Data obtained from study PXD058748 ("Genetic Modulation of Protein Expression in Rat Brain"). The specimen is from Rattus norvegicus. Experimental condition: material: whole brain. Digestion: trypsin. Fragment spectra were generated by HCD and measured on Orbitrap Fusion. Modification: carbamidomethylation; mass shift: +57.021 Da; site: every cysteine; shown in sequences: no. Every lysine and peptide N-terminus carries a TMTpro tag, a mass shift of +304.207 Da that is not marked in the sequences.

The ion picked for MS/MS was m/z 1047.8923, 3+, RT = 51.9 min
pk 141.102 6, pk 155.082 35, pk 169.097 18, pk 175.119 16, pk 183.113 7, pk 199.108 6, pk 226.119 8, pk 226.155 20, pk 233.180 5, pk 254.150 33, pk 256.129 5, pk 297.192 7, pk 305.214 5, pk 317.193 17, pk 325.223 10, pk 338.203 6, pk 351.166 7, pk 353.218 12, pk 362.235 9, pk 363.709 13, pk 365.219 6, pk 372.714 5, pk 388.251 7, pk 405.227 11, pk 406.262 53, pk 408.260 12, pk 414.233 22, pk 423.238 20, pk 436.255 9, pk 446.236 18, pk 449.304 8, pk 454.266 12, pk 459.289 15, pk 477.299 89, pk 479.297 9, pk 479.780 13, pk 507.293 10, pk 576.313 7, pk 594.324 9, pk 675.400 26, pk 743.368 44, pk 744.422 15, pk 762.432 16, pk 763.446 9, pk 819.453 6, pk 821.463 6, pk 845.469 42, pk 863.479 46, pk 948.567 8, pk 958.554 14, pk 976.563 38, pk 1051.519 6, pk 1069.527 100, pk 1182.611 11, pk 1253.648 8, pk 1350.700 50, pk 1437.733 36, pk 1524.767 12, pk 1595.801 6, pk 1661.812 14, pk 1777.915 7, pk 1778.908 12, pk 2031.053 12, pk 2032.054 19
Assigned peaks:
y1 +R: 175.119
y3 +AA: 317.193
y4 +E: 446.236
y7 +PAE: 743.368
y10 +PTQ: 1069.527
y11 +L: 1182.611
y12 +A: 1253.648
y13 +P: 1350.700
y14 +S: 1437.733
y15 +S: 1524.767
y16 +A: 1595.801
b1 +T: 406.262
b2 +A: 477.299
b4 +PT: 675.400
b5 +S: 762.432
b6 +T: 863.479
b7 +I: 976.563
y10-H2O: 1051.519
y18-CH4SO: 1777.915
y21-CH4SO: 2031.053
b2-H2O: 459.289
b5-H2O: 744.422
b6-H2O: 845.469
b7-H2O: 958.554
a2: 449.304
a7: 948.567
int(AP-CO): 141.102
int(PG): 155.082
int(AP): 169.097
int(PT): 199.108
int(QP): 226.119
int(PGV): 254.150
int(SPA): 256.129
int(PGVV): 353.218
whole tag: 305.214
y18-CH4SO iso1: 1778.908
y21-CH4SO iso1: 2032.054
Assignment: TAPTSTIAPGVVM[+15.9949]ASSPALPTQPAEEAAR (90%)
Chemical formula: C129[13C]7H226N34[15N]2O46S; Explained intensity: 76%; Protein: Cyclic AMP-responsive element-binding protein 1 (Creb1, P15337); Species: Rattus norvegicus; Residues the ladder does not order: P3-T4, A8-M13, P20-Q22, P23-E25